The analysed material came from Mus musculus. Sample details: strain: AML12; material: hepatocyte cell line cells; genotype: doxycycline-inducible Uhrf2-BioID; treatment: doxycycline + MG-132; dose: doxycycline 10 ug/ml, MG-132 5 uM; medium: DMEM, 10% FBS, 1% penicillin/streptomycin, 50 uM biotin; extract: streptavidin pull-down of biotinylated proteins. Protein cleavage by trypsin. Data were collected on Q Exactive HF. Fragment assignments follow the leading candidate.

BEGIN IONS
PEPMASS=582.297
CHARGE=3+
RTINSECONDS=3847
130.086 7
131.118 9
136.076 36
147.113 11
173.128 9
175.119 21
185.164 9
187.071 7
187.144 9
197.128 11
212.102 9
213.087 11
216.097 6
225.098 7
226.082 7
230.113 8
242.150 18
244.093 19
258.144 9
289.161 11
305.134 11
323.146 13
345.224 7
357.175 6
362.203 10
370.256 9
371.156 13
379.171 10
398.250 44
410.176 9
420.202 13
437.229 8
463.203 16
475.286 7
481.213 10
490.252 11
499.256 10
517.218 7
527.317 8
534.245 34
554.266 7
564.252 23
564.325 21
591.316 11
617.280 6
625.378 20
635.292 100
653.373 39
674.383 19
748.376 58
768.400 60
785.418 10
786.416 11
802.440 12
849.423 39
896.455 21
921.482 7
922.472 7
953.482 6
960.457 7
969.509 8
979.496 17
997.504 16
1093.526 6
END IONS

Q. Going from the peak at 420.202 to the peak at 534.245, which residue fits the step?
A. Observed 114.043, residue mass 114.043, matched to asparagine (N).

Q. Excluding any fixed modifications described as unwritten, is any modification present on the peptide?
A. The answer is no.

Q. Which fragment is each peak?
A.
mz,ion
175.119,y1
187.071,int AD
212.102,int QT-H2O
216.097,int TN
230.113,int QT
244.093,int DQ
289.161,y2
370.256,a4
371.156,int PSAD
398.250,b4
420.202,y3
490.252,b10-H2O++
499.256,b10++
517.218,y4-NH3
534.245,y4
564.325,b6-H2O
617.280,y5-H2O
625.378,a7
635.292,y5
653.373,b7
748.376,y6
768.400,b8
849.423,y7
896.455,b9
960.457,y8-NH3
969.509,a10
979.496,b10-H2O
997.504,b10

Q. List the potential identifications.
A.
1. RIGAPSADQTLTNMNR | 99%
Probably mixed in: LQTQLNELQAQLSQK/3 at m/z 581.32, with y1 147.113, b2 242.150, y3 362.203, y4 475.286, y6 674.383, y7 802.440